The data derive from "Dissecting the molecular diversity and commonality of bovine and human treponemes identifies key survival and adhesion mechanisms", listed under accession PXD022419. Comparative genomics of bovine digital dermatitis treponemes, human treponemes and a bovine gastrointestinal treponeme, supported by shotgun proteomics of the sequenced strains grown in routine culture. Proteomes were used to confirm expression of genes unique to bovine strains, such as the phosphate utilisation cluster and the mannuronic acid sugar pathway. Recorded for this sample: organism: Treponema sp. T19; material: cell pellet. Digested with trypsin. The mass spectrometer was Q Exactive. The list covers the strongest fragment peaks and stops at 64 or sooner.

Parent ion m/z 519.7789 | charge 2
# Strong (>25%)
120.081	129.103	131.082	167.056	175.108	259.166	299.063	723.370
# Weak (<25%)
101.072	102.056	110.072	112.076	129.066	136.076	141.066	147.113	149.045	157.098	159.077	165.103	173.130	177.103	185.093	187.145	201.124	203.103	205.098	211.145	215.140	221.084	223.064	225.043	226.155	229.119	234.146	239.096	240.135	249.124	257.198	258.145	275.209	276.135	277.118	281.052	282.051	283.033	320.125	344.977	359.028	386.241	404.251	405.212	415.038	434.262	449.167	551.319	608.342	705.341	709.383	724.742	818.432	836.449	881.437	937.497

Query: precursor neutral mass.
The expression (m/z − 1.00728) × 2 evaluates to 1037.543 Da.

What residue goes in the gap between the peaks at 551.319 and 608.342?
The separation is 57.023, consistent with glycine (G) at residue mass 57.021.

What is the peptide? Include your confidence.
TTIDGFEKK
Confidence in the match: 0.99

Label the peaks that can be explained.
147.113 y_1+
275.209 y_2+
404.251 y_3+
551.319 y_4+
608.342 y_5+
723.370 y_6+
836.449 y_7+
937.497 y_8+
203.103 b_2+
129.103 y_1-H2O+
257.198 y_2-H2O+
386.241 y_3-H2O+
185.093 b_2-H2O+
175.108 a_2+
320.125 internal DGF
405.212 internal FEK
449.167 internal DGFE
102.056 immonium E
120.081 immonium F